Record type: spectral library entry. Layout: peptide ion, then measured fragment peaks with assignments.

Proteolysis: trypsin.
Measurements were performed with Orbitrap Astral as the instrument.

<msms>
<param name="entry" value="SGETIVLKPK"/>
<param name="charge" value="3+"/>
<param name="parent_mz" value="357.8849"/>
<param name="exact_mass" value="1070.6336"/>
<moz>117.0657 129.1022 133.0858 144.0478 145.0606 147.1127 187.1439 201.1233 225.0172 226.1548 243.0333 244.0509 244.1651 245.0662 263.0006 266.9987 267.9988 268.9957 285.0094 287.0062 324.9857 326.9656 338.9330 339.0701 339.8570 340.0927 341.0176 375.1508 485.3444 487.2983 572.3762 584.4121</moz>
<i>39 96 71 41 76 44 46 94 42 45 93 92 155 84 48 48 63 248 41 151 53 39 44 42 53 46 999 55 118 106 63 119</i>
<label>"a2" "y1-18" "" "" "b2" "y1" "" "" "" "y2-18" "" "" "y2" "" "" "" "" "" "" "" "" "" "" "" "" "" "" "b4" "y4" "" "" "y5"</label>
</msms>
How sure: 0.99

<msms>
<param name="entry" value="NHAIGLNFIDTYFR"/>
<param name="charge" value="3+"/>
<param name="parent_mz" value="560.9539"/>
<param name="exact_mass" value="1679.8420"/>
<moz>120.0805 133.0855 136.0753 151.0389 171.1126 175.1186 187.1075 252.1088 288.1332 316.1288 323.1452 436.2293 493.2509 542.1517 586.2972 606.3339 683.3129 701.3240 720.3767 814.4078 867.4448 961.4769</moz>
<i>999 107 86 89 76 195 77 135 77 178 154 159 204 137 288 253 129 860 367 214 211 113</i>
<label>"F immonium" "" "Y immonium" "" "int(IG)" "y1" "" "b2" "" "" "b3" "b4" "b5" "" "y4" "b6" "y5-18" "y5" "b7" "y6" "b8" "y7"</label>
</msms>
How sure: 0.99

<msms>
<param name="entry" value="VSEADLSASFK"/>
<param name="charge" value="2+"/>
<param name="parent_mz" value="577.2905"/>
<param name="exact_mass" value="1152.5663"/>
<moz>110.0711 129.1021 147.0654 149.0448 159.1125 169.0968 178.0531 187.1073 217.0813 221.0840 239.0946 266.9990 281.0508 285.0091 299.0614 326.9661 341.0173 355.0696 400.9843 415.0363 539.2812 652.3674 767.3929 838.4308 967.4696 1054.5033</moz>
<i>36 88 98 76 85 38 32 93 50 427 86 188 291 132 113 50 33 999 186 167 62 46 94 130 63 105</i>
<label>"" "y1-18" "" "" "a2" "b2-18" "" "b2" "" "" "" "" "" "" "" "" "" "" "" "" "y5" "y6" "y7" "y8" "y9" "y10"</label>
</msms>
How sure: 0.99